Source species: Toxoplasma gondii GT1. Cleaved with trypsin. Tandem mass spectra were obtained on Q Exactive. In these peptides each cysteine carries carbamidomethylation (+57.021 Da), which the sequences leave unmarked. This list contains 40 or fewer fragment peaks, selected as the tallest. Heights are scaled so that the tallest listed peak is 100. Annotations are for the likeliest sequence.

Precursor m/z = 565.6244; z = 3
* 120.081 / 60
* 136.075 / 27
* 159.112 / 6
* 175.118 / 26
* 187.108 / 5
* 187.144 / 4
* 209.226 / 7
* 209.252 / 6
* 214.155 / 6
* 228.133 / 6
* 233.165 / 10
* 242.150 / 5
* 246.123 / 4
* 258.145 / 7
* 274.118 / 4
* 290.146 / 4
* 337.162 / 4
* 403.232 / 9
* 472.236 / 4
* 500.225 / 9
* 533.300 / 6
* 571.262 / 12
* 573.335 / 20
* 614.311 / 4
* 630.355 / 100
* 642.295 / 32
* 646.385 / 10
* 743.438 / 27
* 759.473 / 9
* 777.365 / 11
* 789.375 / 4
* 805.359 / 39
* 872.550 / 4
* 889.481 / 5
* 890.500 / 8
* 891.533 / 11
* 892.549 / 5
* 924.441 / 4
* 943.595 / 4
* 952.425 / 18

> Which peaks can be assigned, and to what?
120.08: imm. F | 136.08: imm. Y | 175.12: y1 | 228.13: LGG internal | 290.15: y2 | 337.16: b4 | 403.23: y3 | 500.23: b5 | 571.26: b6 | 573.34: y5 | 630.36: y6 | 642.30: b7 | 743.44: y7 | 777.37: a8 | 805.36: b8 | 890.50: y8 | 952.43: b9

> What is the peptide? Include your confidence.
AAHGYAAYFLGGLLDR, probability 99%

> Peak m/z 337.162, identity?
m/z 337.162, ion b4, the first 4 residues (AAHG), charge 1+.